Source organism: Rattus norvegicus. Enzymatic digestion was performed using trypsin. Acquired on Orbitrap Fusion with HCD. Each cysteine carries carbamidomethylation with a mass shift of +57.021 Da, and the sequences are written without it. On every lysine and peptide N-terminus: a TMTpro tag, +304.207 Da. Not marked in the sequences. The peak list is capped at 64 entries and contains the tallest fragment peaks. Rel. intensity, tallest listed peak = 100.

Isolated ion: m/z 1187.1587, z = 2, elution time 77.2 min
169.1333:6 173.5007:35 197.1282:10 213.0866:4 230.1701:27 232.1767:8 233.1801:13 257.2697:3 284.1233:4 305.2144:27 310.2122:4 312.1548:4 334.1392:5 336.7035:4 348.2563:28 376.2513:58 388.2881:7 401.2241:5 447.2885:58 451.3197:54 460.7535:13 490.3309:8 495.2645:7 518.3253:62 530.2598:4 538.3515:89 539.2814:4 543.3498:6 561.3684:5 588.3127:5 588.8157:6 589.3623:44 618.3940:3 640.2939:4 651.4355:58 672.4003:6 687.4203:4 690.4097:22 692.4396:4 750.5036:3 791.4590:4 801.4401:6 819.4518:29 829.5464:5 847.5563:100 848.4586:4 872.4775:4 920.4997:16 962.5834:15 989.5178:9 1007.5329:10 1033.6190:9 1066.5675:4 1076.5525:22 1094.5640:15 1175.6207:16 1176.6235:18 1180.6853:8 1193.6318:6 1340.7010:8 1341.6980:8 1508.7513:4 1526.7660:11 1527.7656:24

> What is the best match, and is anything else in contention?
1. AAAATETSSVFADPVISK [99%]

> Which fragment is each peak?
{"y(5)": 847.5563, "y(2)": 538.3515, "b(3)": 518.3253, "b(1)": 376.2513, "b(2)": 447.2885, "y(3)": 651.4355, "y(1)": 451.3197, "b(4)": 589.3623, "b(6)": 819.4518, "a(1)": 348.2563, "intact tag": 305.2144, "b(5)": 690.4097, "b(9)-H2O": 1076.5525, "b(10)-H2O isotope": 1176.6235, "b(7)": 920.4997, "b(10)-H2O": 1175.6207, "y(6)": 962.5834, "b(9)": 1094.5640, "b(13)": 1526.7660, "b(8)": 1007.5329, "int PV": 197.1282, "y(7)": 1033.6190, "b(8)-H2O": 989.5178, "b(11) isotope": 1341.6980, "b(11)": 1340.7010, "y(8)": 1180.6853, "a(3)": 490.3309, "b(10)": 1193.6318, "b(5)-H2O": 672.4003, "int PV-CO": 169.1333, "b(6)-H2O": 801.4401, "int FAD": 334.1392, "y(5)-H2O": 829.5464, "a(4)": 561.3684, "int DPV": 312.1548, "a(6)": 791.4590, "int PVI": 310.2122, "b(13)-H2O": 1508.7513, "int DP": 213.0866, "a(9)": 1066.5675, "int ADP": 284.1233, "y(4)": 750.5036}

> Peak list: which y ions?
y1, y2, y3, y4, y5, y6, y7 and y8.